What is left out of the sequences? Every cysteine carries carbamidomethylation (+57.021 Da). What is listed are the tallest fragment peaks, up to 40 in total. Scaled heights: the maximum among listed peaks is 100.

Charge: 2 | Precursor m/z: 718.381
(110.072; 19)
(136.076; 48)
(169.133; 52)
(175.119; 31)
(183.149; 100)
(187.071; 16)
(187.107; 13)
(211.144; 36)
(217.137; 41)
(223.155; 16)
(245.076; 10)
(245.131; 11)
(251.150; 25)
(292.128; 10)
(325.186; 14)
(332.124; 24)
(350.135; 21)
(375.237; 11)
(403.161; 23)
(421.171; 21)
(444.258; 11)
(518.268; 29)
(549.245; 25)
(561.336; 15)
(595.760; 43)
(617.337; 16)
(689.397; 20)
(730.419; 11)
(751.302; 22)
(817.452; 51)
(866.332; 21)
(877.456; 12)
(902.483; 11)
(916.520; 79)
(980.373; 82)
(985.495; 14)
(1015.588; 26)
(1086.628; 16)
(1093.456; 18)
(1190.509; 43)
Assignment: EGYAVVQQSVTVR (0.99)
Mods: none
Formula: C62H102N18O21
Calculated monoisotopic mass: 1434.7467 Da
Explained intensity: 37%
Backbone bonds with an ion: 9 of 12
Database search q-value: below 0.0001
Neutral mass: 1434.747 Da
Stretches of unproven order: E1-G2, S9-V10, T11-V12
Peak labels: Imm-Y = 136.076, y1 = 175.119, b2 = 187.071, internal GYA = 292.128, b3-H2O = 332.124, b3 = 350.135, y3 = 375.237, b4-H2O = 403.161, b4 = 421.171, y5 = 561.336, y6 = 689.397, y7 = 817.452, y8 = 916.520, y9 = 1015.588, y10 = 1086.628
Probable co-eluting peptide: LMPINDSDMGGER, 2+, precursor 717.82. Ions: b2 = 245.131, y5 = 549.245, y7 = 751.302, y8 = 866.332, y9 = 980.373, y10 = 1093.456, y11 = 1190.509

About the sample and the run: Organism: Myxococcus xanthus DK 1622. The sample: strain: DK1622 derivative. Peptides were produced with trypsin as the protease. Instrument: Q Exactive.